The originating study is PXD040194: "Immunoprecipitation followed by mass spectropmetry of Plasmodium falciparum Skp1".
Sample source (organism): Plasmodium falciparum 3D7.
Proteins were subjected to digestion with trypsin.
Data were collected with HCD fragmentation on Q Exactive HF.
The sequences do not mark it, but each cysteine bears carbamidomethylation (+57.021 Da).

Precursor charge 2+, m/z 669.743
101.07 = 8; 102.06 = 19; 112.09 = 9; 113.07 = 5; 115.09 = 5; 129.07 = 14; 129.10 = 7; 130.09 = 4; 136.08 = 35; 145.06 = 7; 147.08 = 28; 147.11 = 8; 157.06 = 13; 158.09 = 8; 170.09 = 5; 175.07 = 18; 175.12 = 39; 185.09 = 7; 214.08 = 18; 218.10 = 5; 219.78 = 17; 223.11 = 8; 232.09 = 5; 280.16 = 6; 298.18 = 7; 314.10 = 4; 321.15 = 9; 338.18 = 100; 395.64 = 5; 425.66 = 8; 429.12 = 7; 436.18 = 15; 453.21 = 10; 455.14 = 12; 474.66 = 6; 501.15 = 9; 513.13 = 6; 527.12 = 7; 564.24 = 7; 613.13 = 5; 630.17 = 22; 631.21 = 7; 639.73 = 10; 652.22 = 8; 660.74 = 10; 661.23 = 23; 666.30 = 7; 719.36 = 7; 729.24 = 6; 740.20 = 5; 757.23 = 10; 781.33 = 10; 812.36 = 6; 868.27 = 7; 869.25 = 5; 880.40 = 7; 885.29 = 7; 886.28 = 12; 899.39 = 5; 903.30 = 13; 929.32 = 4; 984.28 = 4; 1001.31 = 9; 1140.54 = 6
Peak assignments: y(1)+ +R = 175.12; y(2)+ +Y = 338.18; y(3)+ +D = 453.21; y(6)+ +MVE = 812.36; b(4)+ = 527.12; b(6)+ +MV = 757.23; b(7)+ +E = 886.28; b(8)+ +D = 1001.31; y(1)-NH3+ = 158.09; y(2)-NH3+ = 321.15; y(3)-NH3+ = 436.18; y(4)-H2O+ = 564.24; y(7)-NH3++ = 474.66; b(6)-NH3+ = 740.20; b(7)-H2O+ = 868.27; b(7)-NH3+ = 869.25; b(8)-NH3+ = 984.28; a(2)+ = 218.10; a(6)+ = 729.24; prec-H2O++ = 660.74; prec-NH3++ = 661.23; internal D(ca)MVE = 513.13; immonium Q = 101.07; immonium E = 102.06; immonium R-NH3 = 112.09; immonium Y = 136.08
Ranking: {"NMQDMVEDYR with a calcium ion in place of two protons (+37.947 Da); the site is not settled": "probable"}
Observed mass: 1337.471 Da